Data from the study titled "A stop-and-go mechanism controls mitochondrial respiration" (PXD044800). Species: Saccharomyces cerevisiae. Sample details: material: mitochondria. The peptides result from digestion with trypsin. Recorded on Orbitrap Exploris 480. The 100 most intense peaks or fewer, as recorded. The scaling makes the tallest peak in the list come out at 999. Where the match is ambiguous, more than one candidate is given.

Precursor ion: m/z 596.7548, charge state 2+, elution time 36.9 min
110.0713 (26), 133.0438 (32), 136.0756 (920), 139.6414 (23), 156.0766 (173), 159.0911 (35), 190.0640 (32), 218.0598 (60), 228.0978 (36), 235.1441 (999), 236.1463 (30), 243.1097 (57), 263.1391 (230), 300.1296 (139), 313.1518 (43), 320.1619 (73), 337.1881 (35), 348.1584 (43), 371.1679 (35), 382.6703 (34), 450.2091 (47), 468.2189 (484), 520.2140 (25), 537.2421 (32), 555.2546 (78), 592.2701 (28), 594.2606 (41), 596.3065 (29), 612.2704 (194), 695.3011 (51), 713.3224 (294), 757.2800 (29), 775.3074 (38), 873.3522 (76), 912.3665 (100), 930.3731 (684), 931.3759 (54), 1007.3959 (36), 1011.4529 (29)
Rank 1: YVGC(+57.02)TGSPAGSH
Reliability: 99%
Calculated monoisotopic mass: 1191.4979 Da; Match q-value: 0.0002; Protein match: Cytochrome c oxidase subunit 4, mitochondrial (COX4, P04037); Organism: Saccharomyces cerevisiae; Precursor neutral mass: 1191.495 Da; Order not fixed by the main ion series: Y1-V2
Peak annotations:
- imm H, 110.0713
- imm C(cam), 133.0438
- imm Y, 136.0756
- y1, 156.0766
- internal GC(+57.02)-CO, 190.0640
- internal GC(+57.02), 218.0598
- a2, 235.1441
- a2 iso1, 236.1463
- y2, 243.1097
- b2, 263.1391
- y3, 300.1296
- internal GSPA, 313.1518
- b3, 320.1619
- y8-H2O 2+, 348.1584
- y4, 371.1679
- y5-H2O, 450.2091
- y5, 468.2189
- y6-H2O, 537.2421
- y6, 555.2546
- y7-H2O, 594.2606
- y7, 612.2704
- y8, 713.3224
- y9, 873.3522
- y10-H2O, 912.3665
- y10, 930.3731
- y10 iso1, 931.3759